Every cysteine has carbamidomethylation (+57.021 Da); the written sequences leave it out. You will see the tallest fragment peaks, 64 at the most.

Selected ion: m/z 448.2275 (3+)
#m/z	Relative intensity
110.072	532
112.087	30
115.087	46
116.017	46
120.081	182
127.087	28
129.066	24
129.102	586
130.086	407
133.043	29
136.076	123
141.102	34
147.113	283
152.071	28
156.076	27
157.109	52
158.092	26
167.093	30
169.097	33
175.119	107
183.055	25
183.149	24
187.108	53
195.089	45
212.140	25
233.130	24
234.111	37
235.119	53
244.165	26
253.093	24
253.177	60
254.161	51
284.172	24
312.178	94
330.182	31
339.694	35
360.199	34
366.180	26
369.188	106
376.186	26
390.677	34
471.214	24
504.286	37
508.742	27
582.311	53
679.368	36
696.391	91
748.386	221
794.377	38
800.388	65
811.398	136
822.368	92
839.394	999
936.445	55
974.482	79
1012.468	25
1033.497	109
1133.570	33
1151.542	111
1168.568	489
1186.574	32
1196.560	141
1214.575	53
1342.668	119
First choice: RPDGRPCPPYK (99%)
PTMs: only the fixed ones | Elemental formula: C58H91N19O16S | Theoretical neutral mass: 1341.6612 Da | Mass error: -0.4 ppm | Bonds covered: 9 of 10 | Precursor neutral mass: 1341.661 Da
Annotation:
y1: 147.11
y4: 504.29
y8: 974.48
y10: 1186.57
b2: 254.16
b3: 369.19
b5: 582.31
b6: 679.37
b7: 839.39
b8: 936.45
b9: 1033.50
b10: 1196.56
y1-H2O: 129.10
y1-NH3: 130.09
y10-H2O: 1168.57
b7-NH3: 822.37
b9-NH3++: 508.74
a7: 811.40
precursor: 1342.67
int GRPC: 471.21
immonium R-NH3: 112.09
immonium C(cam): 133.04
immonium Y: 136.08

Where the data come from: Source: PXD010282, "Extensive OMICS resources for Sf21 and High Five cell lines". Species in the dataset: Spodoptera frugiperda and Trichoplusia ni. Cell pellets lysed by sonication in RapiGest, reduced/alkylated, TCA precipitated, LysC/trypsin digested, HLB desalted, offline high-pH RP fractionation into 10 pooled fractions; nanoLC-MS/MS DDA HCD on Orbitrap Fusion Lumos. Sample details: strain: Sf21; material: cells; extract: tryptic peptides, high pH reversed-phase prefractionated; method: MaxQuant Andromeda peak list, HCD FTMS. The proteins underwent trypsin digestion. Note that fragments of known charge are reported as if singly charged.